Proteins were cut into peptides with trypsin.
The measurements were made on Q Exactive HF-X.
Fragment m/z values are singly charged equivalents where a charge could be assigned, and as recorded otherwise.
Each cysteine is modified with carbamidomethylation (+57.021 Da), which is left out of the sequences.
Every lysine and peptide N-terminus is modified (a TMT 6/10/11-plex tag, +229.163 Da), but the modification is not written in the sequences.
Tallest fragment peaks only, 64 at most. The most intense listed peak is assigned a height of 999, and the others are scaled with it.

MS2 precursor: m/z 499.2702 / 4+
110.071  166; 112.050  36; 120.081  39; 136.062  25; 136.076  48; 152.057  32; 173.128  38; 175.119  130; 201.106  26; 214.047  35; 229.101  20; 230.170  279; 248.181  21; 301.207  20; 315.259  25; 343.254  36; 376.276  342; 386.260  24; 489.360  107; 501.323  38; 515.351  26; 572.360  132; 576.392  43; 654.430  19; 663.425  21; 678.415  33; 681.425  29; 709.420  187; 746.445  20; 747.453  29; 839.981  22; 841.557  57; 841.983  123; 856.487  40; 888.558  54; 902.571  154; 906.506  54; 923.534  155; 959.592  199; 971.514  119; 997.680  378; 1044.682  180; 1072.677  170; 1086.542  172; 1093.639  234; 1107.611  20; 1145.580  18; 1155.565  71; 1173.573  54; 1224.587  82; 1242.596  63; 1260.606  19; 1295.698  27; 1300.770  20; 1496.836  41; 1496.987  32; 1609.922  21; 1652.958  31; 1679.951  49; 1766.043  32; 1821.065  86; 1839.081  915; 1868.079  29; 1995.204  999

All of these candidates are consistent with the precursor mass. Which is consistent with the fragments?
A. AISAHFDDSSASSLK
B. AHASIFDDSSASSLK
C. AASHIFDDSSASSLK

Candidate A. The matched b and y ions number 13 for A, 11 for B and 11 for C.

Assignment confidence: 99%
Peak annotations: y1+ 376.276, y2+ 489.360, y3+ 576.392, y4+ 663.425, b1+ 301.207, b3+ 501.323, b4+ 572.360, b5+ 709.420, b6+ 856.487, b7+ 971.514, b8+ 1086.542, b9+ 1173.573, b10+ 1260.606, b9-H2O+ 1155.565, b10-H2O+ 1242.596, a5+ 681.425, a9+ 1145.580, imm H 110.071, imm F 120.081, cleaved tag 230.170